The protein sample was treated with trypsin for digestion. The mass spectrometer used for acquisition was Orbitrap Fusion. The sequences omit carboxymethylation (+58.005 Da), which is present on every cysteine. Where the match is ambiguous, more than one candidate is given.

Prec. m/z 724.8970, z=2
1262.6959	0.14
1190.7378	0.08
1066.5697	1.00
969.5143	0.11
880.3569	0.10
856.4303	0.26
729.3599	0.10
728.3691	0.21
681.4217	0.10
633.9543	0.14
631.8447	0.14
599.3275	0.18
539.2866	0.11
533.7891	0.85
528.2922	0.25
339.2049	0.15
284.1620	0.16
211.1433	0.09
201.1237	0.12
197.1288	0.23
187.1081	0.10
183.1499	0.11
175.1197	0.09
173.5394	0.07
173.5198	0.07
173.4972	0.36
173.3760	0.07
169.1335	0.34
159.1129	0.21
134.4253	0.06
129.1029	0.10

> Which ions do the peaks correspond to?
m/z 175.1197: y1 +R
m/z 528.2922: y4 +PQQ
m/z 599.3275: y5 +A
m/z 728.3691: y6 +E
m/z 856.4303: y7 +Q
m/z 969.5143: y8 +L
m/z 1066.5697: y9 +P
m/z 533.7891: y9 2+
m/z 1262.6959: y11 +PV
m/z 631.8447: y11 2+
m/z 187.1081: b2 +SV
m/z 284.1620: b3 +P
m/z 159.1129: a2
m/z 169.1335: int VP-CO
m/z 183.1499: int PL-CO
m/z 197.1288: int VP
m/z 211.1433: int PL
m/z 339.2049: int PLQ
m/z 539.2866: int PLQEA

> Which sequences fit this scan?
{"SVPVPLQEAPQQR": 0.99}

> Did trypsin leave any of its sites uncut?
No site was missed.

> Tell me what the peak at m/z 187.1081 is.
The ion at m/z 187.1081 is b2, corresponding to the first 2 residues (SV), charge 1+.

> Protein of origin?
SH3 and PX domain-containing protein 2B (SH3PXD2B, A1X283), residues 742 to 754.

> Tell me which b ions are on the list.
b2 and b3.